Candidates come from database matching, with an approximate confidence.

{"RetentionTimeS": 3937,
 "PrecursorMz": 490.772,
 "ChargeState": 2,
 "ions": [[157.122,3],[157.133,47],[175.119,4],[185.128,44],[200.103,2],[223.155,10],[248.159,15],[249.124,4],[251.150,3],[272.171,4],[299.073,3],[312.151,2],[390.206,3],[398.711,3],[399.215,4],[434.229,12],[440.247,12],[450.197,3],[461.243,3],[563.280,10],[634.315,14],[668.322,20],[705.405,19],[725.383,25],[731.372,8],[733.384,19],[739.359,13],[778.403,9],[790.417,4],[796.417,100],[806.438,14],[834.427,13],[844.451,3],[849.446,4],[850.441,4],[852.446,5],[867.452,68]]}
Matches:
  LAAGLDAVTK, carrying a sodium ion in place of a proton (+21.982 Da) at an undetermined site [90%]
Assignments:
248.16 y2
725.38 y7
796.42 y8
398.71 y8²⁺
867.45 y9
434.23 y9²⁺
185.13 b2
563.28 b6
634.32 b7
733.38 b8
834.43 b9
778.40 y8-H2O
849.45 y9-H2O
157.13 a2
806.44 a9
200.10 int AAG

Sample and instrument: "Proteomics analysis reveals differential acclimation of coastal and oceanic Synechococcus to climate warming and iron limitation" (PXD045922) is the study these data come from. Digestion enzyme: trypsin. Instrument | Q Exactive.